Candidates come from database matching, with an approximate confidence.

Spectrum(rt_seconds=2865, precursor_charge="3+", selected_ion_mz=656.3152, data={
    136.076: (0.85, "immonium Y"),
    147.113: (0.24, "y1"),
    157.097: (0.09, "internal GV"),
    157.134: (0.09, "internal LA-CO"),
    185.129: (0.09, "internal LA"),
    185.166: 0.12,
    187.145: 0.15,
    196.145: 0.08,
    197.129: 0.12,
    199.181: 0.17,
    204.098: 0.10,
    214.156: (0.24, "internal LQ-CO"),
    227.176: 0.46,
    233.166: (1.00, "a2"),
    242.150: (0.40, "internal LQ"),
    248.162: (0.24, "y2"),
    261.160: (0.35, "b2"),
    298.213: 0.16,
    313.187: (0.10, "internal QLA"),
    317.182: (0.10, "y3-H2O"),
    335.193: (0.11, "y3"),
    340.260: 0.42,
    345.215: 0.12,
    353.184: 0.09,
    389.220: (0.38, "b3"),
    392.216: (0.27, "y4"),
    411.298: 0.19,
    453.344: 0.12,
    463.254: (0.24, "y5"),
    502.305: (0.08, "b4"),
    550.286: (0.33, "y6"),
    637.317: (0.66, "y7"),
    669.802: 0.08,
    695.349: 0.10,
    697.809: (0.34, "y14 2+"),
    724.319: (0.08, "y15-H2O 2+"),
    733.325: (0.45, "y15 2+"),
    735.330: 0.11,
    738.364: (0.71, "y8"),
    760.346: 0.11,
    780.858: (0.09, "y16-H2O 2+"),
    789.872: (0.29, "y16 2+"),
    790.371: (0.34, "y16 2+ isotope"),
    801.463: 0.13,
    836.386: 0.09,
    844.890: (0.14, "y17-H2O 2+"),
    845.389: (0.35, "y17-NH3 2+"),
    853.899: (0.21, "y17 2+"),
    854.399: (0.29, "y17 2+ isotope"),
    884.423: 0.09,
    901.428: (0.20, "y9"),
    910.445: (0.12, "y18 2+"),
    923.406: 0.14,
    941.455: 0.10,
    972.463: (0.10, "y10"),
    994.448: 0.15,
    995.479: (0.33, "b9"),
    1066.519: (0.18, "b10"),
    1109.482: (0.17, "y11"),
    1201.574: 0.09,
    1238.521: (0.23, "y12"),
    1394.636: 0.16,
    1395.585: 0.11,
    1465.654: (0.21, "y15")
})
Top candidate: FLQLAGVEDAYTSSAGSTK with a sodium ion in place of a proton (+21.982 Da); the site is not settled (prob. 90%)
Species: Gibberella zeae

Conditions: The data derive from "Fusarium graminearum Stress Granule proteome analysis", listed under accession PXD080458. Organism of origin: Fusarium graminearum. Conditions of this sample: extract: stress granule-enriched fraction. enzyme=trypsin. Data acquired on Q Exactive.